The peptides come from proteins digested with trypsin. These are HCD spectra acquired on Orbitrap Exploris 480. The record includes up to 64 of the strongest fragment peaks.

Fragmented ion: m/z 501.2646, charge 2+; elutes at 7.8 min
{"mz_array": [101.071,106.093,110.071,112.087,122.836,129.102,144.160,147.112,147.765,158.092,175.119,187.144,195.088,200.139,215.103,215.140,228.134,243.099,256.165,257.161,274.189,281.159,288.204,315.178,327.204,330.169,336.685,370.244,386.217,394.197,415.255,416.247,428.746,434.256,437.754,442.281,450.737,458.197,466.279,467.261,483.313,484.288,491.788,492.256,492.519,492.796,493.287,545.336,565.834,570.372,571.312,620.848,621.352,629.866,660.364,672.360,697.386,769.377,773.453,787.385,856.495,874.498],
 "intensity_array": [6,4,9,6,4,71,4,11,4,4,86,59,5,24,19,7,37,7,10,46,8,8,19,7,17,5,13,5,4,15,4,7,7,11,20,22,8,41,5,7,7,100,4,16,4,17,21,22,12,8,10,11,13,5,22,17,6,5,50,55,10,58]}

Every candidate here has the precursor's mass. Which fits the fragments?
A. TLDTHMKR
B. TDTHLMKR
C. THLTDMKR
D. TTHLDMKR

(A)

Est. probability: 99%
Ions assigned:
ion	m/z
y1	175.119
y3	434.256
y4	571.312
y5	672.360
y5²⁺	336.685
y6	787.385
y6²⁺	394.197
y7²⁺	450.737
b2	215.140
b3	330.169
y1-NH3	158.092
y6-H2O	769.377
a2	187.144
precursor-H2O²⁺	492.256
imm. H	110.071
imm. R-NH3	112.087